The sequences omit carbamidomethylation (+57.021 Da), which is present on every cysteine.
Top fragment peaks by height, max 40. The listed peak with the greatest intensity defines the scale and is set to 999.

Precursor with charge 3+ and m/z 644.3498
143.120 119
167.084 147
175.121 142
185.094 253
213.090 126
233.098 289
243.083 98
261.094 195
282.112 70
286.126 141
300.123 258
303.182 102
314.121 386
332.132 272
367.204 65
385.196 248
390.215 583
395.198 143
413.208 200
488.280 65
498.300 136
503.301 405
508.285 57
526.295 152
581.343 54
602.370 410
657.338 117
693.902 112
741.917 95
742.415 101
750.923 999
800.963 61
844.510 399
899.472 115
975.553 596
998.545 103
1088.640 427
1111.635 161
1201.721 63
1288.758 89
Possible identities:
1. EMAVPDSLLMKVLSQ[+0.9840]RL - very high, 99%
Modified residues: deamidation on Q15
Mass error: +0.4 ppm
Measured neutral mass: 1930.028 Da
Identified fragments: a2 at 233.098; b2-H2O at 243.083; b2 at 261.094; b3-H2O at 314.121; b3 at 332.132; y8++ at 488.280; y13-H2O++ at 741.917; y13-NH3++ at 742.415; y13++ at 750.923; y7 at 844.510; y8 at 975.553; y9 at 1088.640; y10 at 1201.721; y11 at 1288.758

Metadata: This sample is of Homo sapiens origin. Precursors were fragmented using HCD.